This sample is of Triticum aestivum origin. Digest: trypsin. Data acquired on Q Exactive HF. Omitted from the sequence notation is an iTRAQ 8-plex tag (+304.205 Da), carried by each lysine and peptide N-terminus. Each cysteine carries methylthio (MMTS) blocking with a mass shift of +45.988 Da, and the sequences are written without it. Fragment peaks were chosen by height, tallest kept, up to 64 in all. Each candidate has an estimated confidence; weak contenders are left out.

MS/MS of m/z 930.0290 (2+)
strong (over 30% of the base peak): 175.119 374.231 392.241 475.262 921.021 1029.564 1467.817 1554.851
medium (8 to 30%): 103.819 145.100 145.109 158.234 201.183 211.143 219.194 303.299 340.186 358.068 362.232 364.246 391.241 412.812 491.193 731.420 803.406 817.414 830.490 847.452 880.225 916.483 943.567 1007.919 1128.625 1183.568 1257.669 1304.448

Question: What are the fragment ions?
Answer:
175.119 → y1 +R
475.262 → y5
817.414 → y8 +IND
916.483 → y9 +V
1029.564 → y10 +I
1128.625 → y11 +V
1257.669 → y12 +E
1467.817 → y14 +PL
392.241 → b1 +S
731.420 → b4 +PLE
830.490 → b5 +V
943.567 → b6 +I
364.246 → a1
921.021 → parent-H2O++
211.143 → int. PL
340.186 → int. PLE

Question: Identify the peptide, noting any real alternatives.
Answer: SPLEVIVINDSGGVR
Probability correct: 99%